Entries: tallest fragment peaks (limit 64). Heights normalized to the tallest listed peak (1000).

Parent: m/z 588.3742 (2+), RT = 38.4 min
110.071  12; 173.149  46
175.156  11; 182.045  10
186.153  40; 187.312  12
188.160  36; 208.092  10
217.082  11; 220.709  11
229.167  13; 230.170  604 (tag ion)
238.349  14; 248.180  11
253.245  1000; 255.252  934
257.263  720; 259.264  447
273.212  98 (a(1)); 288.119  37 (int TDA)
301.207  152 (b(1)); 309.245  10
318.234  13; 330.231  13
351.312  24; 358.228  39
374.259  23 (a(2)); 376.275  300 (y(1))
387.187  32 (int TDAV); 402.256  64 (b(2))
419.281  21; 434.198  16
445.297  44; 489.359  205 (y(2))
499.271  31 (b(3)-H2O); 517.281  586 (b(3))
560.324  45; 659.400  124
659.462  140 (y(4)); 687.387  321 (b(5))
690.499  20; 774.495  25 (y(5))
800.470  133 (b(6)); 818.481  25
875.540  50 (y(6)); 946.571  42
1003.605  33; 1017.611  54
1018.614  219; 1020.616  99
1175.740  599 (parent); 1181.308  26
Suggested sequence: [TMT6plex]-ATDAVIK[TMT6plex] (good)
Modifications: a TMT 6/10/11-plex tag on the N-terminus and a TMT 6/10/11-plex tag on K7
Monoisotopic mass: 1174.7327 Da
Explained intensity: 45%
Observed mass: 1174.734 Da
Order taken from the database: A4-V5

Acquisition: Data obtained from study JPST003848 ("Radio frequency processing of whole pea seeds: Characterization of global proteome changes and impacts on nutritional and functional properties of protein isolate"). In terms of species, the sample is from Lathyrus oleraceus subsp. oleraceus. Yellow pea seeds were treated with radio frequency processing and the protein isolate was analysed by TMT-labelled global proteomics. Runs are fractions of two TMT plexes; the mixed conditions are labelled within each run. Recorded for this sample: material: seed protein isolate. The enzyme used for digestion was trypsin. The mass spectrometer used for acquisition was Q Exactive.